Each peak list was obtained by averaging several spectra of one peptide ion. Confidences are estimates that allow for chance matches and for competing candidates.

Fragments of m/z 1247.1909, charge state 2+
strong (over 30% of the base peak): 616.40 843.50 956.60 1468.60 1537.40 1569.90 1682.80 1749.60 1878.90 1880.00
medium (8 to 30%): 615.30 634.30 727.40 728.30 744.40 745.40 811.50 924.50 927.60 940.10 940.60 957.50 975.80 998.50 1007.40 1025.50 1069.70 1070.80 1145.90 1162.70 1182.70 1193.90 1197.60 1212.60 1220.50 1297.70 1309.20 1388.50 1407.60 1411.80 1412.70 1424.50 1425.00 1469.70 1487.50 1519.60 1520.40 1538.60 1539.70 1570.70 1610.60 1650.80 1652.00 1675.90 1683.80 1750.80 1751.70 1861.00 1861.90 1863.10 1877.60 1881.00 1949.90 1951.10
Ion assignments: 615.30 [b(6)], 616.40 [y(7)], 744.40 [y(8)], 745.40 [y(8) isotope], 811.50 [b(8)], 843.50 [y(9)], 924.50 [b(9)], 940.10 [y(19)^2+], 956.60 [y(10)], 957.50 [y(10) isotope], 1007.40 [b(10)-H2O], 1025.50 [b(10)], 1069.70 [y(11)], 1182.70 [y(12)], 1197.60 [y(24)^2+], 1297.70 [y(13)], 1407.60 [b(14)-NH3], 1411.80 [y(14)], 1424.50 [b(14)], 1468.60 [y(15)], 1469.70 [y(15) isotope], 1519.60 [b(15)-H2O], 1520.40 [b(15)-H2O isotope], 1537.40 [b(15)], 1538.60 [b(15) isotope], 1569.90 [y(16)], 1650.80 [b(16)], 1652.00 [b(16) isotope], 1682.80 [y(17)], 1683.80 [y(17) isotope], 1749.60 [b(17)], 1861.00 [y(19)-H2O or b(18)-NH3], 1878.90 [y(19)], 1880.00 [y(19) isotope], 1949.90 [y(20)], 1951.10 [y(20) isotope]
Peptide candidates:
* VAEMLAPVLTGNDLILVQGAGNIGK | 0.99
PTMs: none | Formula: C110H189N29O34S | Explained intensity: 69% | Source protein: UDP-N-acetylmuramate--L-alanine ligase (murC, P17952) | Protein positions: 446-470 | Taxon: Escherichia coli

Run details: The sample was taken from Escherichia coli. These are CID spectra. Fragment tolerance: 0.5 m/z.